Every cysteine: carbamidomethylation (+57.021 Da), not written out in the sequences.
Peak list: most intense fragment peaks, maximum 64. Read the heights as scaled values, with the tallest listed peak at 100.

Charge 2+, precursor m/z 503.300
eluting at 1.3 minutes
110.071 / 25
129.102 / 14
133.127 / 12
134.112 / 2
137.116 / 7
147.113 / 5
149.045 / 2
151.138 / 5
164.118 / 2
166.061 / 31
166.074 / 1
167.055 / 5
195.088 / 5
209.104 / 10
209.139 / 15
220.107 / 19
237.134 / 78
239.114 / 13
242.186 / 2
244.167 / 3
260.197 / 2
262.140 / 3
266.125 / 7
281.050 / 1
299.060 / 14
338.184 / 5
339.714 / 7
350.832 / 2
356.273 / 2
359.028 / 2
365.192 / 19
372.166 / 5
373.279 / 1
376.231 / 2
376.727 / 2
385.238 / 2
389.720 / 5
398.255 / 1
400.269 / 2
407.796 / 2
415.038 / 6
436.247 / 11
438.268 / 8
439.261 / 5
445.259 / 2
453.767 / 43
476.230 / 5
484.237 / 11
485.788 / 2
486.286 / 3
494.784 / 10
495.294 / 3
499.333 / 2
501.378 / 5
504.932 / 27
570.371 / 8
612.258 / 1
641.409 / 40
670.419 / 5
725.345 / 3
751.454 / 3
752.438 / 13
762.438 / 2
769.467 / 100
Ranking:
  VHQAAVRPK	0.99
Theoretical neutral mass: 1004.5879 Da
Bonds covered: 8 of 8
From protein: Ribosome biogenesis protein SLX9 homolog (SLX9, Q9NSI2)
Position in protein: 11-19
Organism: Homo sapiens
Neutral mass: 1004.585 Da
Peak assignments: 769.467 is y7, 237.134 is b2, 453.767 is y8^2+, 641.409 is y6, 110.071 is Imm-H, 365.192 is b3, 209.139 is a2, 129.102 is y1-H2O, 752.438 is y7-NH3, 494.784 is prec-NH3^2+, 570.371 is y5, 266.125 is int HQ, 147.113 is y1, 244.167 is y2, 499.333 is y4, 385.238 is y7^2+, 400.269 is y3, 376.727 is y7-NH3^2+, 762.438 is b7, 445.259 is y8-NH3^2+

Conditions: organism=Homo sapiens. Recorded for this sample: extract: whole proteome; method: triplex SILAC (light/medium/heavy), basic reversed-phase fractionation, Q Exactive; silac mix: light lenalidomide 1 uM, medium lenalidomide 10 uM, heavy DMSO; fraction: 14. The protease here was trypsin. Spectra were acquired by HCD fragmentation.